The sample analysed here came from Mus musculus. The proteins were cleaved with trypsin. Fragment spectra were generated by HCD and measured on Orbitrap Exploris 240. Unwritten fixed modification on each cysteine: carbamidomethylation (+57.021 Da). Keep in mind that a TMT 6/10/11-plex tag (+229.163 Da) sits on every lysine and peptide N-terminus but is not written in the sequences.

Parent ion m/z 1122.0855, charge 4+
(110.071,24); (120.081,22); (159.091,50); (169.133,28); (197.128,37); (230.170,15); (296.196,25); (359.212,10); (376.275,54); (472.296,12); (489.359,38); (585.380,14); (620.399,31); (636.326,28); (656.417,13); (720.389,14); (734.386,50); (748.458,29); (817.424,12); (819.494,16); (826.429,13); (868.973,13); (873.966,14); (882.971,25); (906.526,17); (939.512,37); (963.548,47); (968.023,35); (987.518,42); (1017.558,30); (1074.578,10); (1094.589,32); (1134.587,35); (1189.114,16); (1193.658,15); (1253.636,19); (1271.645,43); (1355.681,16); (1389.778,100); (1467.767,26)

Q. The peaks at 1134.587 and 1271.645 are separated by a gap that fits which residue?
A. For a gap of 137.058, the match is histidine (H), with residue mass 137.059.

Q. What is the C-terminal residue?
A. Lysine, i.e. K.

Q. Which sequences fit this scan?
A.
1. ELLASEDFHPVPSIIGVNNDEFGWSIPVVMGSAQMIK (prob. 0.99)

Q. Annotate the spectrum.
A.
* 110.07 = immonium H
* 120.08 = immonium F
* 159.09 = immonium W
* 169.13 = internal PV-CO
* 197.13 = internal PV
* 230.17 = cleaved tag
* 296.20 = internal PVV
* 359.21 = b1
* 376.28 = y1
* 472.30 = b2
* 489.36 = y2
* 585.38 = b3
* 620.40 = y3
* 636.33 = b9 2+
* 656.42 = b4
* 734.39 = b11 2+
* 748.46 = y4
* 817.42 = b13-H2O 2+
* 819.49 = y5
* 826.43 = b13 2+
* 873.97 = b14-H2O 2+
* 882.97 = b14 2+
* 906.53 = y6
* 939.51 = b15 2+
* 963.55 = y7
* 968.02 = b16 2+
* 987.52 = b7
* 1017.56 = b17 2+
* 1074.58 = b18 2+
* 1094.59 = y8
* 1134.59 = b8
* 1189.11 = b20 2+
* 1193.66 = y9
* 1253.64 = b21 2+
* 1271.65 = b9
* 1355.68 = b23 2+
* 1389.78 = y11
* 1467.77 = b11

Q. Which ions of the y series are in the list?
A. y1, y2, y3, y4, y5, y6, y7, y8, y9 and y11.